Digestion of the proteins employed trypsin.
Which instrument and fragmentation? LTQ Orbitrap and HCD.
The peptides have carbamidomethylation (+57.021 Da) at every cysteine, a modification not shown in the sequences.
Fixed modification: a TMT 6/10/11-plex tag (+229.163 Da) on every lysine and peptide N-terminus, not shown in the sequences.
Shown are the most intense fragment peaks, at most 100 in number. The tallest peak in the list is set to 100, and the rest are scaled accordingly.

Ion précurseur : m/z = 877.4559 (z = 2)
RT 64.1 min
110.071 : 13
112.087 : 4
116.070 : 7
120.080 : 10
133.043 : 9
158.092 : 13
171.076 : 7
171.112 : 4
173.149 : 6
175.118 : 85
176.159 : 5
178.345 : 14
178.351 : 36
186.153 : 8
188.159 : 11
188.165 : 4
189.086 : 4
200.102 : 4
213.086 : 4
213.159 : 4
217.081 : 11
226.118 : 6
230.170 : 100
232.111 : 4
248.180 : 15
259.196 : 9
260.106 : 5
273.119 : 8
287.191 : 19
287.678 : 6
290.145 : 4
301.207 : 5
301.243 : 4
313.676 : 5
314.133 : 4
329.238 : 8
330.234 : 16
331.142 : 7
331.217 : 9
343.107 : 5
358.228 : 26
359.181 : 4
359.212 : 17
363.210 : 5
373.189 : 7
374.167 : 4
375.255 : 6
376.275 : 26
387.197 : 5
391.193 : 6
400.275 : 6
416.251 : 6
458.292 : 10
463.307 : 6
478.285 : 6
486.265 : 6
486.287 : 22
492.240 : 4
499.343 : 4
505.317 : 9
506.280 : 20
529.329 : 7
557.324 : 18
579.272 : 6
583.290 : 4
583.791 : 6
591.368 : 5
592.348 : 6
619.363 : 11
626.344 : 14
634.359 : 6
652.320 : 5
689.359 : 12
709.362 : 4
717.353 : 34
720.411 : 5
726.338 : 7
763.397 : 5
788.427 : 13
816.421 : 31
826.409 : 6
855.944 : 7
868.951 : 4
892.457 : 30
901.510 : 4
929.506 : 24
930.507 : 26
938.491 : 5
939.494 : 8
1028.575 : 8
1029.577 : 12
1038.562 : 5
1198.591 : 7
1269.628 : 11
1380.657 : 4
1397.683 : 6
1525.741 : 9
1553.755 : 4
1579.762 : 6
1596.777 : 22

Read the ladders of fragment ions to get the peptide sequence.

The precursor m/z of 877.4559 at charge 2+ translates to a neutral mass of 1752.897 Da.

y ladder (C-terminus first), start = water + proton (19.018):
y1 175.118: +156.100 = R
y2 290.145: +115.027 = D
y3 391.193: +101.048 = T
y4 492.240: +101.047 = T
y5 579.272: +87.032 = S
y6 726.338: +147.066 = F
y8 938.491: +212.153 = a gap that may be L/I + V (this step gives no order)
Beyond the last y ion, up to the whole peptide (MH+): 815.41 = a gap, not read here

b-ion ladder, read starting at the N-terminus, from a single proton (1.007):
b1 287.191: +286.184 = G with the terminal +229.16
b2 358.228: +71.037 = A
b3 486.287: +128.059 = Q
b4 557.324: +71.037 = A
b5 717.353: +160.029 = C(+57.02)
b6 816.421: +99.068 = V
b7 929.506: +113.085 = L/I
b8 1028.575: +99.069 = V

The sequence assigned to this spectrum is GAQACVLVFSTTDR, and its computed mass is 1752.903 Da. Caveat: nothing in these steps tells L from I.

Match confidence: firm
Fragment annotation: tag ion (230.170), y1 (175.118), b5 (717.353), b6 (816.421), b7+i (930.507), b2 (358.228), b7 (929.506), b3 (486.287), b1 (287.191), b4 (557.324), a2 (330.234), a6 (788.427), y1-NH3 (158.092), a5 (689.359), imm F (120.080), a3 (458.292), imm C(cam) (133.043), a1 (259.196), b8 (1028.575), y2-NH3 (273.119), CVL internal (373.189), y6 (726.338), a4 (529.329), ACV internal (331.142), y5 (579.272), y3 (391.193), y8 (938.491), y3-NH3 (374.167), y2 (290.145), a7 (901.510), p-NH3^2 (868.951), imm R-NH3 (112.087), y4 (492.240)